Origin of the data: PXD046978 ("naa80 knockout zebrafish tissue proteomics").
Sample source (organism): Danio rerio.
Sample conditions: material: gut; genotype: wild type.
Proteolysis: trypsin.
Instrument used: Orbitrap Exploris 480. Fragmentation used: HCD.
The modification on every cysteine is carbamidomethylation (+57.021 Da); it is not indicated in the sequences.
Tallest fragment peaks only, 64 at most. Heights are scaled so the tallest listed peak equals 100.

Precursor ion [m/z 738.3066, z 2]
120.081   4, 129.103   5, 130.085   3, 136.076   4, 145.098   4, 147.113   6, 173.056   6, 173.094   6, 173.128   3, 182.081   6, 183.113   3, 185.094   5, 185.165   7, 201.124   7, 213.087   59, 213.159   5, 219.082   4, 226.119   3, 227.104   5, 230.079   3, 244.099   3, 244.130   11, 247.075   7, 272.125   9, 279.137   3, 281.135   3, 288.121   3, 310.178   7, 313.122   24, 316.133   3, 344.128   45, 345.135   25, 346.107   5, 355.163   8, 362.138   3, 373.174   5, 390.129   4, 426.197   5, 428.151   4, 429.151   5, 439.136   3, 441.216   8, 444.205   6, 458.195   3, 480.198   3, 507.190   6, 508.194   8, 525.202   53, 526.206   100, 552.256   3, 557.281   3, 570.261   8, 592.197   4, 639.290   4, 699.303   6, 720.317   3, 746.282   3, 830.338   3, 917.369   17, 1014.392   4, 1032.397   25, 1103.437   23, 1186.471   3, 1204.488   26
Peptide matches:
  N(+0.98)GVTADSMEEMYK	high, 98%
Formula: C60H94N14O25S2
Calculated monoisotopic mass: 1474.5956 Da
Mass error: +2.1 ppm
Bond coverage: 11 of 12
Protein match: Large ribosomal subunit protein uL18 (rpl5b, Q6IQB1)
Precursor neutral mass: 1474.599 Da
Fragment assignments: y10 = 1204.488, y8 = 1032.397, y9 = 1103.437, y7 = 917.369, a3 = 244.130, b3 = 272.125, b4-H2O = 355.163, y8-NH3^2 = 508.194, y4 = 570.261, y3 = 441.216, y2 = 310.178, b2 = 173.056, b5 = 444.205, y5 = 699.303, y1 = 147.113, b5-H2O = 426.197, b4 = 373.174, y1-H2O = 129.103, y8-H2O = 1014.392, Y immonium = 136.076, y6 = 830.338, y10-H2O = 1186.471, TAD internal = 288.121, y1-NH3 = 130.085, y4-H2O = 552.256